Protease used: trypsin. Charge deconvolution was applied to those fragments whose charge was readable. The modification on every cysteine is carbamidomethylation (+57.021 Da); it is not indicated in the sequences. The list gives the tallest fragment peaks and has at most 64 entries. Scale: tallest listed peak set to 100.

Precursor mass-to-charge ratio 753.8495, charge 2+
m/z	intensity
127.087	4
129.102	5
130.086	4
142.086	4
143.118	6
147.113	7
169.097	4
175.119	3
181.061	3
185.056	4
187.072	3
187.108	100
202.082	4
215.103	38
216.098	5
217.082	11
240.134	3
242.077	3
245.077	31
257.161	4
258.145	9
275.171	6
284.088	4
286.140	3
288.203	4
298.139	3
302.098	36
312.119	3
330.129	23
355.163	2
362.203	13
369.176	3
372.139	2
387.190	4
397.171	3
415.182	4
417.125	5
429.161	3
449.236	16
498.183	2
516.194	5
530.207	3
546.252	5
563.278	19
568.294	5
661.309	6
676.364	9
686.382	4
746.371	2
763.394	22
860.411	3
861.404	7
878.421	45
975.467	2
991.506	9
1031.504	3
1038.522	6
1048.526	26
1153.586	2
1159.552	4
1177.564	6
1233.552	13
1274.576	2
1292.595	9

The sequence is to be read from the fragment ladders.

In neutral form, the 2+ precursor at m/z 753.8495 has a mass of 1505.684 Da.

y ions, from the C-terminus, starting at water plus a proton (19.018):
y1 147.113: +128.095 = K
y2 275.171: +128.058 = Q
y3 362.203: +87.032 = S
y4 449.236: +87.033 = S
y5 563.278: +114.042 = N
y6 676.364: +113.086 = L/I
y7 763.394: +87.030 = S
y8 878.421: +115.027 = D
y9 991.506: +113.085 = L/I
y10 1048.526: +57.020 = G
y11 1177.564: +129.038 = E
y12 1292.595: +115.031 = D
The whole peptide (MH+) lies 214.10 above the last y ion, matching a mass that would fit D + V

b-ion series, N-terminus onward, starting at 1.007 (a proton):
b2 215.103: +214.096 = a mass that would fit D + V
b3 330.129: +115.026 = D
b? 516.194: +186.065 = a mass that would fit W, or A + D, or E + G

These steps get as far as <214.096>DEGLDSLNSSQK, leaving the gaps open. L = Leu or Ile.

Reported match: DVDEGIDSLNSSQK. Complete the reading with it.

214.096: DV, 214.095 by calculation
Whole peptide: calculated 1505.685 Da, measured 1505.684.

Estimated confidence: very high
Annotation: 129.102 y1-H2O; 130.086 y1-NH3; 147.113 y1; 187.072 internal EG; 187.108 a2; 202.082 internal NS; 215.103 b2; 216.098 internal SQ; 217.082 internal DE-CO; 245.077 internal DE; 257.161 y2-H2O; 258.145 y2-NH3; 275.171 y2; 284.088 internal DEG-H2O; 286.140 internal GID; 302.098 internal DEG; 312.119 b3-H2O; 330.129 b3; 362.203 y3; 415.182 internal DEGI; 449.236 y4; 498.183 b5-H2O; 516.194 b5; 546.252 y5-NH3; 563.278 y5; 676.364 y6; 746.371 y7-NH3; 763.394 y7; 860.411 y8-H2O; 878.421 y8; 991.506 y9; 1031.504 y10-NH3; 1048.526 y10; 1159.552 y11-H2O; 1177.564 y11; 1274.576 y12-H2O; 1292.595 y12